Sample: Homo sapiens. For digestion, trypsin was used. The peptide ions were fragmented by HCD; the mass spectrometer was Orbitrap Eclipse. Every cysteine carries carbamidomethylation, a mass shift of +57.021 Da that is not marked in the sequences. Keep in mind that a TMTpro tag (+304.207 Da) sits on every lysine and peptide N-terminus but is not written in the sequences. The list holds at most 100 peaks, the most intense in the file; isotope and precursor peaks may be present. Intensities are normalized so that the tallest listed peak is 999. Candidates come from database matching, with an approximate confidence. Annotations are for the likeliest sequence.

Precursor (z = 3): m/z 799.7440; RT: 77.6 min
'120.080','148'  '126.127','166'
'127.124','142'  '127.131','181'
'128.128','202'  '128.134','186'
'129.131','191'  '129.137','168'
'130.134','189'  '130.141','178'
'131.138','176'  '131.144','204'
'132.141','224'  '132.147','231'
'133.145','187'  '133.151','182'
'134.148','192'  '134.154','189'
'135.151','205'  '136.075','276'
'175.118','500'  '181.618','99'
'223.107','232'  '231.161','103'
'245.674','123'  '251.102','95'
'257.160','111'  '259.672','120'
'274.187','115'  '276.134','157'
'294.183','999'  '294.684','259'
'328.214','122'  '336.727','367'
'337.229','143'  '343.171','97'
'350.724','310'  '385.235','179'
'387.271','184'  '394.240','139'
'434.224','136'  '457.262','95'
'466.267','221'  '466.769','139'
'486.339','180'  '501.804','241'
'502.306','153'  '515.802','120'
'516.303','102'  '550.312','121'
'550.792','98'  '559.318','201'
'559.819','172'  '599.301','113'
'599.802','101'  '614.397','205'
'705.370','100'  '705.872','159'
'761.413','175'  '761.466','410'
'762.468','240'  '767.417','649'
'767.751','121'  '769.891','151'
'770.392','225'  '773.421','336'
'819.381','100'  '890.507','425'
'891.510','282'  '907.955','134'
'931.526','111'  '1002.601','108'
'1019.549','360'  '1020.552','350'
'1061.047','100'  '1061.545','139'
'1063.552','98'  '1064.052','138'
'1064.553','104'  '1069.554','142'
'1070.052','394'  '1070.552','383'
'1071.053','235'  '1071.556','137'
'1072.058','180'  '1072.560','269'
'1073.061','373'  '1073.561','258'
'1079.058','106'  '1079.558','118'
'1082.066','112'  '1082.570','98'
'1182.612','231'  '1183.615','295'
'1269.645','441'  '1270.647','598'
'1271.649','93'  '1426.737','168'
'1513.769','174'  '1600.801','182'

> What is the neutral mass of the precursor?
(m/z − 1.00728) × 3 = 2396.210 Da.

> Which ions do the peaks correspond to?
175.118 -> y1; 274.187 -> y2; 387.271 -> y3; 486.339 -> y4; 614.397 -> y5; 761.466 -> y6; 890.507 -> y7; 1019.549 -> y8; 1182.612 -> y9; 1269.645 -> y10; 231.161 -> b1^2; 259.672 -> b2^2; 343.171 -> b3^2; 257.160 -> y2-NH3; 294.183 -> b3-H3PO4^2; 350.724 -> b4-H3PO4^2; 394.240 -> b5-H3PO4^2; 434.224 -> b5-H2O^2; 931.526 -> b7-H3PO4; 466.267 -> b7-H3PO4^2; 515.802 -> b8-H3PO4^2; 559.318 -> b9-H3PO4^2; 599.301 -> b9-H2O^2; 705.370 -> b11-H3PO4^2; 769.891 -> b12-H3PO4^2; 223.107 -> internal SY-CO; 251.102 -> internal SY; 276.134 -> internal FQ; 120.080 -> F immonium; 136.075 -> Y immonium; 126.127 -> tag reporter; 127.124 -> tag reporter; 127.131 -> tag reporter; 128.128 -> tag reporter; 128.134 -> tag reporter; 129.131 -> tag reporter; 129.137 -> tag reporter; 130.134 -> tag reporter; 130.141 -> tag reporter; 131.138 -> tag reporter; 131.144 -> tag reporter; 132.141 -> tag reporter; 132.147 -> tag reporter; 133.145 -> tag reporter; 133.151 -> tag reporter; 134.148 -> tag reporter; 134.154 -> tag reporter; 135.151 -> tag reporter; 294.684 -> b3-H3PO4^2 13C; 466.769 -> b7-H3PO4^2 13C; 516.303 -> b8-H3PO4^2 13C; 559.819 -> b9-H3PO4^2 13C; 599.802 -> b9-H2O^2 13C; 705.872 -> b11-H3PO4^2 13C; 762.468 -> y6 13C; 770.392 -> b12-H3PO4^2 13C; 891.510 -> y7 13C; 1020.552 -> y8 13C; 1183.615 -> y9 13C; 1270.647 -> y10 13C; 1271.649 -> y10 13C2

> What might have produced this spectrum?
RGS(+79.97)ISSGVSYEEFQVLVR
Confidence in the match: 99%

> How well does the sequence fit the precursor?
Error in ppm: +1.7 (calculated m/z 799.7427).